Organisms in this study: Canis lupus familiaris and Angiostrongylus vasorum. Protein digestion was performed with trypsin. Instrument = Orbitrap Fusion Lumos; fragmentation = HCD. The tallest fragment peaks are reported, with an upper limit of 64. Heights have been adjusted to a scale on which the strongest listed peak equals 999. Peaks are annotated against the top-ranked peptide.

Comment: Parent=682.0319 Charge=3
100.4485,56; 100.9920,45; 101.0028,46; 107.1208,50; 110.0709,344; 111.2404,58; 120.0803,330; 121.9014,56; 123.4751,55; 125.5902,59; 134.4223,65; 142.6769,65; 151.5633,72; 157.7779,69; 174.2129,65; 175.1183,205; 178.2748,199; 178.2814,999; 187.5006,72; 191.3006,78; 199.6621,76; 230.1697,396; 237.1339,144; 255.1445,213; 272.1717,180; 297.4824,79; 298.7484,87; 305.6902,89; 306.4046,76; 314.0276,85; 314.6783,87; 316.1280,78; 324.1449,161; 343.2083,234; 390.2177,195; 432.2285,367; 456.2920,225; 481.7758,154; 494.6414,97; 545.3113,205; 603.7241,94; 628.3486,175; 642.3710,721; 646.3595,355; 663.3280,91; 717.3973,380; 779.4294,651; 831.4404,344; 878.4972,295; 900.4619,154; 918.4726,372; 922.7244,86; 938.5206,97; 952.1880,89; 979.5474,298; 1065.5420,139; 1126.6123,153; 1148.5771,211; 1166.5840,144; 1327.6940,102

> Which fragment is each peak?
y(1) +R (175.1183); y(2) +P (272.1717); y(3) +A (343.2083); y(4) +I (456.2920); y(5) +W (642.3710); y(6) +H (779.4294); y(6) 2+ (390.2177); y(7) +V (878.4972); y(8) +T (979.5474); y(9) +F (1126.6123); y(11) +NS (1327.6940); b(2) +[TMT6plex]-SD (432.2285); b(3) +I (545.3113); b(4) +T (646.3595); b(5) +A (717.3973); b(6) +N (831.4404); b(7) +S (918.4726); b(8) +F (1065.5420); b(9) +T (1166.5840); y(2)-NH3 (255.1445); b(4)-H2O (628.3486); b(7)-H2O (900.4619); b(9)-H2O (1148.5771); internal VH (237.1339); internal HW (324.1449); immonium H (110.0709); immonium F (120.0803); whole tag (230.1697)

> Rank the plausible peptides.
[TMT6plex]-SDITANSFTVHWIAPR, almost certain

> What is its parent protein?
Fibronectin (FN1, Q28275, Canis lupus), residues 1422 to 1437; number of other genes with the same peptide: 2.

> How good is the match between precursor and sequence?
The theoretical m/z is 682.0320, which gives an error of -0.1 ppm.

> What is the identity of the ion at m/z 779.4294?
Assignment for m/z 779.4294: y(6), i.e. the last 6 residues (HWIAPR), charge 1+.

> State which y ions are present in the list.
y1, y2, y3, y4, y5, y6, y7, y8, y9 and y11.